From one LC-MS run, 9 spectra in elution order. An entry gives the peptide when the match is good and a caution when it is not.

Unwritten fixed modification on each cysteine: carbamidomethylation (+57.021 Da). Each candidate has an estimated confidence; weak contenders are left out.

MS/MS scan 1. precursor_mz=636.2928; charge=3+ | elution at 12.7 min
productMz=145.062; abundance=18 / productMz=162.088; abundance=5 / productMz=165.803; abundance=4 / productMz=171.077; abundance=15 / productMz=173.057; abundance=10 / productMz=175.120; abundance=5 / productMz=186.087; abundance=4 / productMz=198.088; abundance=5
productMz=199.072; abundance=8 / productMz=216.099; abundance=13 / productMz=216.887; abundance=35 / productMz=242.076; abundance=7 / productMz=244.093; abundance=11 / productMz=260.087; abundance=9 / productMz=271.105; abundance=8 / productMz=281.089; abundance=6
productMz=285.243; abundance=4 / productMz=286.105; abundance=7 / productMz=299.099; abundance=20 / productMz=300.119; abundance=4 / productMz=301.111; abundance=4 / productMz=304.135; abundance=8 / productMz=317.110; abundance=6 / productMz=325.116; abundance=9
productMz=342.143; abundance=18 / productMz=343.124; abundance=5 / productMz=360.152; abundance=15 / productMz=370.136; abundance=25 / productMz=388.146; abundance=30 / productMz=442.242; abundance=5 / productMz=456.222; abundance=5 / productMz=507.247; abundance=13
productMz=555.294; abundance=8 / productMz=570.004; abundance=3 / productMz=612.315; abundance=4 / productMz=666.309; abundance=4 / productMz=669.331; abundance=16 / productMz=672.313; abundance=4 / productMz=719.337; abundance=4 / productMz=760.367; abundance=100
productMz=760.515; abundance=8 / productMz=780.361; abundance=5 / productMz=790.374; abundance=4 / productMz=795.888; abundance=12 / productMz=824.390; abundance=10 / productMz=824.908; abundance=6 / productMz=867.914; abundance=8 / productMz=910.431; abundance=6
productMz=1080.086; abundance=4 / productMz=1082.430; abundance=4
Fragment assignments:
y1	175.12
y4	442.24
y5	555.29
y6	612.32
y7	669.33
y10	910.43
y16++	760.37
y17++	795.89
y18++	824.39
y19++	867.91
b2	173.06
b3	260.09
b4	317.11
b5	388.15
y9-NH3	780.36
b3-H2O	242.08
b4-H2O	299.10
b5-H2O	370.14
a2	145.06
a5	360.15
int. P[+15.9949]G	171.08
int. GAG	186.09
int. SGA-H2O	198.09
int. SGA	216.10
int. P[+15.9949]GE	300.12
int. P[+15.9949]GER	456.22
Proposed sequence: GDSGAP[+15.9949]GERGPP[+15.9949]GAGGP[+15.9949]P[+15.9949]GPR
Certainty: uncertain, 60%
Runners-up: other - uncertain, 40%

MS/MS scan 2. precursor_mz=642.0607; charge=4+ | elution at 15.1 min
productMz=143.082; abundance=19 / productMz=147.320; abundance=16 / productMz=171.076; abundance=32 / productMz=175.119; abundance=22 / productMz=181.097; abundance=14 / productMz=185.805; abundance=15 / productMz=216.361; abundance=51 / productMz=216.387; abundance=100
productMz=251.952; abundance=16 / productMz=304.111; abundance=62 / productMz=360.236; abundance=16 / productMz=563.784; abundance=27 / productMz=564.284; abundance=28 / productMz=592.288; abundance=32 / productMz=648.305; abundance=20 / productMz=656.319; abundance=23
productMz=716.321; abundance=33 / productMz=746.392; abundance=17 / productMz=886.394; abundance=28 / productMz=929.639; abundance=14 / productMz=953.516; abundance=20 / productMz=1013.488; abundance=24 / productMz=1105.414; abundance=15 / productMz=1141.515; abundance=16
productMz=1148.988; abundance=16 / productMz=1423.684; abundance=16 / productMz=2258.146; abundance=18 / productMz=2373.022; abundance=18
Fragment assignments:
y1	175.12
y3	360.24
y7	746.39
y11++	563.78
y12++	592.29
y13++	656.32
b8	716.32
b10	886.39
b13	1141.52
y11++ M+1	564.28
Proposed sequence: GDTGAKGEP[+15.9949]GPTGIQGP[+15.9949]P[+15.9949]GPAGEEGKR
Certainty: outside chance, 30%
Runners-up: GDTGAKGEP[+15.9949]GPTGIQGPP[+15.9949]GP[+15.9949]AGEEGKR - outside chance, 5%; other - favoured, 65%
The peaks do not settle the modification site.

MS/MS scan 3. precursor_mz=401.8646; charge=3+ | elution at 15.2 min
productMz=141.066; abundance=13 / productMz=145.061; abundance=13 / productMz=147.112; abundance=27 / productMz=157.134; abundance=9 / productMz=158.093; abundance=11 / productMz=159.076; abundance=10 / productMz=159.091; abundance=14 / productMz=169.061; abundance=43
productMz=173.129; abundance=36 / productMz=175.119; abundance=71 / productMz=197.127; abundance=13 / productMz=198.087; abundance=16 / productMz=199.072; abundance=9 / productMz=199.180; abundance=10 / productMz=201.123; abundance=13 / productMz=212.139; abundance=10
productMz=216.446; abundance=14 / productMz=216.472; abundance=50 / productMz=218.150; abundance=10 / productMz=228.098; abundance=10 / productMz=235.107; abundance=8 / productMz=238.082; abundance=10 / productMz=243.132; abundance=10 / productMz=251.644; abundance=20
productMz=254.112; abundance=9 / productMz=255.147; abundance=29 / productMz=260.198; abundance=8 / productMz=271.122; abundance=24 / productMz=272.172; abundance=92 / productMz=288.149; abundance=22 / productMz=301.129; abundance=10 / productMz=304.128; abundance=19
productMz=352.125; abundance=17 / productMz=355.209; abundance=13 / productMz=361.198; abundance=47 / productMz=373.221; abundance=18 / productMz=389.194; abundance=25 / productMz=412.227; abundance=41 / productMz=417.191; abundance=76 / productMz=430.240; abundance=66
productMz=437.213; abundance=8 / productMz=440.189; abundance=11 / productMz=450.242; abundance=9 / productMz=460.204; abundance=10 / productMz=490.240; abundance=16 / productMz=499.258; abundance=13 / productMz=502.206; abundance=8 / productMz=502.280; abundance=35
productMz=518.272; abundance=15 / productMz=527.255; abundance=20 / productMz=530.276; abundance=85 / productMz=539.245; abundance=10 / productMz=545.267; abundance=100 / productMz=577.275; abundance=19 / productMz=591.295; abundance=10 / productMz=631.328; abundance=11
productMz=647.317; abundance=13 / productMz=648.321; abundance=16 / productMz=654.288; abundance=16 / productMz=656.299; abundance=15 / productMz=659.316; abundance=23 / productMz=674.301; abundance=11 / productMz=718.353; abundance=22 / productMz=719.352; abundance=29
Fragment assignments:
y1	175.12
y2	272.17
y3	373.22
y4	430.24
y5	545.27
b2	288.15
b3	417.19
b4	530.28
b5	659.32
y1-NH3	158.09
y2-NH3	255.15
y3-H2O	355.21
y4-H2O	412.23
y5-H2O	527.26
y6-H2O	656.30
b2-NH3	271.12
a3	389.19
a4	502.28
int. GT-H2O	141.07
int. GT	159.08
int. EL	243.13
Proposed sequence: MRELEDGTPR
Certainty: secure, 99%
Chemical formula: C48H82N16O18S; Mass error: +0.5 ppm; Matched intensity: 54%; Cleavage: one end was not made by the enzyme

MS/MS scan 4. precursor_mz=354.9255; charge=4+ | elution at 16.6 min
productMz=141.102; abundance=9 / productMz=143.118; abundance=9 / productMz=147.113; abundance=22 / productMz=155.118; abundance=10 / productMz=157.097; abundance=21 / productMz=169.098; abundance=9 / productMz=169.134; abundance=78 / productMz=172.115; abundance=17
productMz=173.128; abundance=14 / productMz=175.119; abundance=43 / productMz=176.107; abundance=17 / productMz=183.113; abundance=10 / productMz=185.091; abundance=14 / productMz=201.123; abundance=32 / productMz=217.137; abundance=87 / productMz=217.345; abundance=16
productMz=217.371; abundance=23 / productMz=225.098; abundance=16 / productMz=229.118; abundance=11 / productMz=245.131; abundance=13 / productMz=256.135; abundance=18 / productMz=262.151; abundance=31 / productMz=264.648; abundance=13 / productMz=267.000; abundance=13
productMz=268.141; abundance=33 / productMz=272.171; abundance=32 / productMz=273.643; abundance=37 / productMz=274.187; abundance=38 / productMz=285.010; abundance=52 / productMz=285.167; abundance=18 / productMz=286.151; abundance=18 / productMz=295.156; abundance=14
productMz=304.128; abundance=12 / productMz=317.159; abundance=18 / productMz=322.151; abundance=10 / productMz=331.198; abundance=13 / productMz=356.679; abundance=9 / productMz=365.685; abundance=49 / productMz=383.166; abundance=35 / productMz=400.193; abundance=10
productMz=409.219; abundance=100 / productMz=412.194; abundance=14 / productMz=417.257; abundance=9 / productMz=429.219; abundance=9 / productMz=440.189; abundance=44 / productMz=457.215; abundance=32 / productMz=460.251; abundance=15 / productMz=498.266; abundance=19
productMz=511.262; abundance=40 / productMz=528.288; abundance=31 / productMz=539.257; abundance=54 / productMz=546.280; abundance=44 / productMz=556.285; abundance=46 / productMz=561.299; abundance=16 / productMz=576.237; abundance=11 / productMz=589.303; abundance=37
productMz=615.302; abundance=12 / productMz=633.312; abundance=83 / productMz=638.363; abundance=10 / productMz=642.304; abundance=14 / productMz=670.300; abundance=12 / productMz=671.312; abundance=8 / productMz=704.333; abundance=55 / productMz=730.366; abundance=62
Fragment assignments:
y1	175.12
y2	262.15
y3	409.22
y4	546.28
y4++	273.64
y5	633.31
y5++	317.16
y6	730.37
y6++	365.69
b2	285.17
b3	400.19
b4	457.22
b5	556.29
y5-H2O	615.30
y6-H2O++	356.68
b2-NH3	268.14
b3-NH3	383.17
b4-NH3	440.19
b5-NH3	539.26
b6-NH3	670.30
a4	429.22
a5	528.29
int. GV	157.10
int. PS	185.09
int. SH	225.10
int. PSH	322.15
Proposed sequence: QRN[+0.9840]GVMPSHFSR
Certainty: secure, 99%
Chemical formula: C59H93N21O18S; Mass error: +0.1 ppm; Matched intensity: 51%

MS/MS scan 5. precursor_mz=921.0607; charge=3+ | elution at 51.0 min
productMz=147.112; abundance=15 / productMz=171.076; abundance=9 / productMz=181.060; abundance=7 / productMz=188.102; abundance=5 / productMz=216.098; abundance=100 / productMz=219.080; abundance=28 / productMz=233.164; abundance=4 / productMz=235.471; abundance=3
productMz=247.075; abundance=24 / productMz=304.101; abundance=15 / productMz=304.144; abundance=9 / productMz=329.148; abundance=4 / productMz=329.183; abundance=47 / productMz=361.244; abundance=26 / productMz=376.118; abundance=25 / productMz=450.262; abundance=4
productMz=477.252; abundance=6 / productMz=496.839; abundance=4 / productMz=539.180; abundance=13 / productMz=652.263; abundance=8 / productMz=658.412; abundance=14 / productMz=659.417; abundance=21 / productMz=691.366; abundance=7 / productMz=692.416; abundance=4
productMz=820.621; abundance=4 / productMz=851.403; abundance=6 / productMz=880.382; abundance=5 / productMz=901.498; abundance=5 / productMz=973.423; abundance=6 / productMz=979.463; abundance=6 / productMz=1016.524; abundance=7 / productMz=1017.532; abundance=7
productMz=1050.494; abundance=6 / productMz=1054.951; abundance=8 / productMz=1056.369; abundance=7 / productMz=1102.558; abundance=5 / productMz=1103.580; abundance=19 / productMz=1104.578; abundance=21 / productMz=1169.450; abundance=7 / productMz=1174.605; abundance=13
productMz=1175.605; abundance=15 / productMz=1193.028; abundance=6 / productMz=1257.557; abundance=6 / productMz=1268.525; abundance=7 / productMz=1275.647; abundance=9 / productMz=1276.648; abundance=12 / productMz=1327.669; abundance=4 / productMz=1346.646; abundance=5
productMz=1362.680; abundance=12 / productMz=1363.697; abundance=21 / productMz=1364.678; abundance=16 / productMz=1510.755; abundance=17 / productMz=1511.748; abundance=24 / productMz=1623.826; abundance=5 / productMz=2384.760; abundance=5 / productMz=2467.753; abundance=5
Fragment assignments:
y1	147.11
y6	691.37
y7	851.40
y8	979.46
y9	1050.49
y14++	880.38
y16++	973.42
y17++	1054.95
y19++	1193.03
y20++	1257.56
b2	247.08
b3	376.12
b4	539.18
b5	652.26
a2	219.08
Proposed sequence: DMEYLYGEHWEEQAQCSEATRK picked at isotope +1
Certainty: secure, 99%
Chemical formula: C117H170N32O42S2; Matched intensity: 24%

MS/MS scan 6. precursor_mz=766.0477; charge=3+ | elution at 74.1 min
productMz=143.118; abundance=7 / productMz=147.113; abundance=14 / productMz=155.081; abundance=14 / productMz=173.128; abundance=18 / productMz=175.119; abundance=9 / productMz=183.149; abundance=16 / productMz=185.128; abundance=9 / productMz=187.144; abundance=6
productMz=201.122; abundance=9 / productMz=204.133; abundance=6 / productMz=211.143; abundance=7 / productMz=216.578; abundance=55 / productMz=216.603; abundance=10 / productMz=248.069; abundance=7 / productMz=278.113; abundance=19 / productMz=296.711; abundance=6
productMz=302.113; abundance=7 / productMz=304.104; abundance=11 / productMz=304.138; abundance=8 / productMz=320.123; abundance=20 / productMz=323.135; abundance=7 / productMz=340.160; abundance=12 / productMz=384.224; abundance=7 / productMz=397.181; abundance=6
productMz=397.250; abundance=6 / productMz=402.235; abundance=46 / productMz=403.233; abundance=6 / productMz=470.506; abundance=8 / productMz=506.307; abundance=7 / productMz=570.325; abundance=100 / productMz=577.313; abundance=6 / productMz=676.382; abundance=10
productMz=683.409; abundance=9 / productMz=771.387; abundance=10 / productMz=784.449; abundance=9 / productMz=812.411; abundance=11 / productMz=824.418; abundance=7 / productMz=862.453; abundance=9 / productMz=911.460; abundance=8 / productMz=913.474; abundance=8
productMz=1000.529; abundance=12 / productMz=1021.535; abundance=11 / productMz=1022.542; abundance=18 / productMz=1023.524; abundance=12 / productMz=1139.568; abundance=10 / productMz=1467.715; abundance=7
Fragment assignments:
y1	147.11
y2	204.13
y4	402.24
y6	570.33
y7	683.41
y8	784.45
y10	1000.53
b2	201.12
b7	771.39
y4-H2O	384.22
b8-H2O	824.42
a2	173.13
Proposed sequence: SIQNTQVAFCFSETIPAPTGK
Certainty: probable, 90%
Chemical formula: C101H158N26O33S; Mass error: +0.3 ppm; Matched intensity: 40%; Cleavage: one end was not made by the enzyme

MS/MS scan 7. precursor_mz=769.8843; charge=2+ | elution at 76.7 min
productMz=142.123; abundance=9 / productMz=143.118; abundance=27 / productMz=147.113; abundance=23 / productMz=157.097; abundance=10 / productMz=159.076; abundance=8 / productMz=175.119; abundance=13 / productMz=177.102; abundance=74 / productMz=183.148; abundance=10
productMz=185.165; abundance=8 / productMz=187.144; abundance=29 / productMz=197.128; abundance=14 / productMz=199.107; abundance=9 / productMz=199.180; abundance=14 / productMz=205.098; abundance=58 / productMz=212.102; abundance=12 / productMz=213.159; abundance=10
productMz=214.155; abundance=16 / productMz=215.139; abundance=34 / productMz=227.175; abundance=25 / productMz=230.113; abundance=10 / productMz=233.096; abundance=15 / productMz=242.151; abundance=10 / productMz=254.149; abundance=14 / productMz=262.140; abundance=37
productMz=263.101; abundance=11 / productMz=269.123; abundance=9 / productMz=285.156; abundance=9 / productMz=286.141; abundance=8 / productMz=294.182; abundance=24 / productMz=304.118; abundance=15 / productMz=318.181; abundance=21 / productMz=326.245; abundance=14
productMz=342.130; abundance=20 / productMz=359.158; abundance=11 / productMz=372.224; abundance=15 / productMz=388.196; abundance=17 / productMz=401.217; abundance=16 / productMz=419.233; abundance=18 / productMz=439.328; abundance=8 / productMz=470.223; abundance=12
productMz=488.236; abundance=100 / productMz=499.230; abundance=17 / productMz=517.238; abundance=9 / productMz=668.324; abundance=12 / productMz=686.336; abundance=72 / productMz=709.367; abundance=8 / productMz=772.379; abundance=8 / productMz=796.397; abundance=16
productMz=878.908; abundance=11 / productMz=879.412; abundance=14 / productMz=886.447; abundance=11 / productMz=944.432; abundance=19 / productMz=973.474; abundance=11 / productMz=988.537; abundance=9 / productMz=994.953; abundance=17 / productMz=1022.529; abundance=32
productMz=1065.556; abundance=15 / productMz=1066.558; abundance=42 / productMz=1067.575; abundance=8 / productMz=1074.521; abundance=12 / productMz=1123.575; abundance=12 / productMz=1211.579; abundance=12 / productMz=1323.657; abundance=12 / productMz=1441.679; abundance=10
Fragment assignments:
y1	147.11
y8	1022.53
y9	1123.58
b3	212.10
b4	269.12
b6	517.24
b6-H2O	499.23
Proposed sequence: PGGGFTPNFQLFEK
Certainty: favoured, 75%
Runners-up: other - outside chance, 25%

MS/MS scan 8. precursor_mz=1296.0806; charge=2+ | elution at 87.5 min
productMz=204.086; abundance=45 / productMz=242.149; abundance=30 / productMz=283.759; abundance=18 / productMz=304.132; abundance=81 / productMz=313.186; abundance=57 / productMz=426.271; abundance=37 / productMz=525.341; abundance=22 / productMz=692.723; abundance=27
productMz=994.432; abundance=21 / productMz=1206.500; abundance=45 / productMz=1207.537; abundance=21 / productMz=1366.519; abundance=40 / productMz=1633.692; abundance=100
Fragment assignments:
y8	994.43
y10	1206.50
y11	1366.52
y14	1633.69
b3	242.15
b4	313.19
b5	426.27
b6	525.34
Proposed sequence: ALGALVDSCAPGLCPDWDSWDASK
Certainty: probable, 90%
Chemical formula: C112H167N29O38S2; Mass error: -0.1 ppm; Matched intensity: 65%

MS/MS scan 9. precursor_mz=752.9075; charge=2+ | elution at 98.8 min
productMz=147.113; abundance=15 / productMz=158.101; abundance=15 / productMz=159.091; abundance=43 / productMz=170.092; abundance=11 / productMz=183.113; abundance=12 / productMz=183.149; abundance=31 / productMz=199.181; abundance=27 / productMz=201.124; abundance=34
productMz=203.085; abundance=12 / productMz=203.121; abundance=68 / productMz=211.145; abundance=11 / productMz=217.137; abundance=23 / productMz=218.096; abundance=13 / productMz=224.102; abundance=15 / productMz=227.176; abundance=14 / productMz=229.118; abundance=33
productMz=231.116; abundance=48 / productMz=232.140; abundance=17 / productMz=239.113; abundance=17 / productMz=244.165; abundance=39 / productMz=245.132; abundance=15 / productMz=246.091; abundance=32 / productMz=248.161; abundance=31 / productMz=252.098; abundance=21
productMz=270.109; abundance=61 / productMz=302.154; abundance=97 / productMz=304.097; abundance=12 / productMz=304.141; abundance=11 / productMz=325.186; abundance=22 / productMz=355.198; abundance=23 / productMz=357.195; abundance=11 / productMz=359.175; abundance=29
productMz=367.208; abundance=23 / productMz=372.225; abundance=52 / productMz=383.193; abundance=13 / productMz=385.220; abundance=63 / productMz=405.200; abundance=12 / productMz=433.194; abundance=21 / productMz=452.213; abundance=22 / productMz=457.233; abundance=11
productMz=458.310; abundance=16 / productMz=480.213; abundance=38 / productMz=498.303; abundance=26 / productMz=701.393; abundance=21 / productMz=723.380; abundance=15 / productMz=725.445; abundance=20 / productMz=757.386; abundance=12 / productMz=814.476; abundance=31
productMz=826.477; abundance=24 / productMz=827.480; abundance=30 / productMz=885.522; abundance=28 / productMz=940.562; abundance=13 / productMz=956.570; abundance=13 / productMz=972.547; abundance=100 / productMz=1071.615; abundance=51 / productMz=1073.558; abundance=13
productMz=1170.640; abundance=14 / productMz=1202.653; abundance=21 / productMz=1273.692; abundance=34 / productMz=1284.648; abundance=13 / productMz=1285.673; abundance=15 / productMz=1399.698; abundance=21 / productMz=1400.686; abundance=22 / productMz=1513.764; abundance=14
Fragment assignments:
y2	232.14
y4	458.31
y6	701.39
y7	814.48
y8	885.52
y9	972.55
y10	1071.62
y11	1202.65
y12	1273.69
b2	231.12
b3	302.15
b4	433.19
a2	203.12
a4	405.20
Proposed sequence: MVAMVSALQDLIGR picked at isotope +1
Certainty: secure, 99%
Chemical formula: C64H114N18O19S2; Matched intensity: 34%

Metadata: The sample is from Bos taurus. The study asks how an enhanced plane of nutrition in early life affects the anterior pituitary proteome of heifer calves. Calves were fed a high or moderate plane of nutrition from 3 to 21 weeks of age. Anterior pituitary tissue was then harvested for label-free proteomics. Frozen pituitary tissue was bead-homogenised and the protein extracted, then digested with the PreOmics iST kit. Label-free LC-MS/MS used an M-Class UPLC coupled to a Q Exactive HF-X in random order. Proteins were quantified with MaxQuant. Recorded for this sample: material: anterior pituitary; treatment: high plane of nutrition; time: 21 weeks of age. Proteolysis: trypsin. The peptide ions were fragmented by HCD.